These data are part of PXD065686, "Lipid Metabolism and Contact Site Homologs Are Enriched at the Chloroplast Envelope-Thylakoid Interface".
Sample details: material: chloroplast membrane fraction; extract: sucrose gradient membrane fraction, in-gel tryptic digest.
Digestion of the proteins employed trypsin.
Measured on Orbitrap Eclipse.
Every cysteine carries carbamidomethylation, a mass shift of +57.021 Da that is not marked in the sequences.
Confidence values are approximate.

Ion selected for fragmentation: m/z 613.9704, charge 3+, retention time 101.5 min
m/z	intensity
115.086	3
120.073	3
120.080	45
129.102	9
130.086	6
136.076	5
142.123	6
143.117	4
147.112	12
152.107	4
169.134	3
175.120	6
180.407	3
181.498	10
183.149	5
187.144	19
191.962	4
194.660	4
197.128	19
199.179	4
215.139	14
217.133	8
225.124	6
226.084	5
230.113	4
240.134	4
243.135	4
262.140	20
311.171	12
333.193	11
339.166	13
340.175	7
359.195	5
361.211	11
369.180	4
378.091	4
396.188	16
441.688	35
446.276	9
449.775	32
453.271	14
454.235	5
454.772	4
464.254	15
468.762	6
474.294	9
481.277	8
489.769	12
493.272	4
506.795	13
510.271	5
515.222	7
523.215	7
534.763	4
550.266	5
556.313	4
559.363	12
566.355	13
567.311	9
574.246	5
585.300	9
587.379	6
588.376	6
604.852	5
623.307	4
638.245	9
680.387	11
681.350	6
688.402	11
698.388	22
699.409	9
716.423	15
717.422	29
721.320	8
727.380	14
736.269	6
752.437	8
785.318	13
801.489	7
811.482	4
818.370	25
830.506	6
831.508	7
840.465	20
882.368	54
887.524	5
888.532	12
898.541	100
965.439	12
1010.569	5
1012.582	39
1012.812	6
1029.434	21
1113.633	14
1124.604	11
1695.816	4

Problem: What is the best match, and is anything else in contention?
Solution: AASLQNLIFPFDNM[Oxidation]DK (99%)

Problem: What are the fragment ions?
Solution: {"a(2)": 115.09, "F immonium": 120.08, "y(1)-18": 129.10, "y(1)-17": 130.09, "y(1)": 147.11, "b(3)": 230.11, "y(2)": 262.14, "y(7)^2": 441.69, "b(5)-17": 454.24, "y(8)^2": 515.22, "y(4)": 523.22, "y(5)-64": 574.25, "b(6)": 585.30, "y(5)": 638.25, "b(7)-17": 681.35, "b(7)": 698.39, "y(6)-64": 721.32, "y(6)": 785.32, "y(7)-64": 818.37, "y(7)": 882.37, "y(8)-64": 965.44, "y(8)": 1029.43}
Likely interfering peptide: LTNPLEIIWK/2 at m/z 613.86, with b(2) 215.14, y(2) 333.19, y(3) 446.28, y(4) 559.36, y(5) 688.40, y(6) 801.49, y(7) 898.54, y(8) 1012.58, y(9) 1113.63